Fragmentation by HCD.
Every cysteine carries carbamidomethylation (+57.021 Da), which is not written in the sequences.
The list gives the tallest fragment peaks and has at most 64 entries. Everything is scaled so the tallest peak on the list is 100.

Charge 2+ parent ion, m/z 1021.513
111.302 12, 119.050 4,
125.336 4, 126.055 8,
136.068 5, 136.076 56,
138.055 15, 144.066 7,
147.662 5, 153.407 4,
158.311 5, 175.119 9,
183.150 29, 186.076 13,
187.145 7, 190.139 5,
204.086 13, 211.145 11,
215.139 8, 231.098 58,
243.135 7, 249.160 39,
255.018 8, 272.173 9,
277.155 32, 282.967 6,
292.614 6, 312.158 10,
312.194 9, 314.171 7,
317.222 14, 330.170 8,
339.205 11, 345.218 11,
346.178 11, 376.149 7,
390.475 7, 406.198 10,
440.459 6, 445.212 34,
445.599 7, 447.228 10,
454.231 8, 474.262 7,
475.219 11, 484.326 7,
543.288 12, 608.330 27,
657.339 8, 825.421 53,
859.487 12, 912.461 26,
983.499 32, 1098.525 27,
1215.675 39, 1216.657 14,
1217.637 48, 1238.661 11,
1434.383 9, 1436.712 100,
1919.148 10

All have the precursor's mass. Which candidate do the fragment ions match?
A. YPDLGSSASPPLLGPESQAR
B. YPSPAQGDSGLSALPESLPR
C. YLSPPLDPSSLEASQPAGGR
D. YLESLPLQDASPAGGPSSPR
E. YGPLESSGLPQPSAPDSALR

D, namely YLESLPLQDASPAGGPSSPR. Matches (b and y ions) = 2 for A, 3 for B, 2 for C, 11 for D and 1 for E.

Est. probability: 99%
Annotation:
* 175.119 = y1 +R
* 272.173 = y2 +P
* 543.288 = y5 +PSS
* 657.339 = y7 +GG
* 825.421 = y9 +PA
* 912.461 = y10 +S
* 983.499 = y11 +A
* 1098.525 = y12 +D
* 1436.712 = y15 +PLQ
* 277.155 = b2 +YL
* 406.198 = b3 +E
* 475.219 = b4-H2O
* 249.160 = a2
* 183.150 = internal LP-CO
* 211.145 = internal LP
* 215.139 = internal LE-CO
* 243.135 = internal LE
* 339.205 = internal PLQ
* 454.231 = internal PLQD
* 136.076 = Y immonium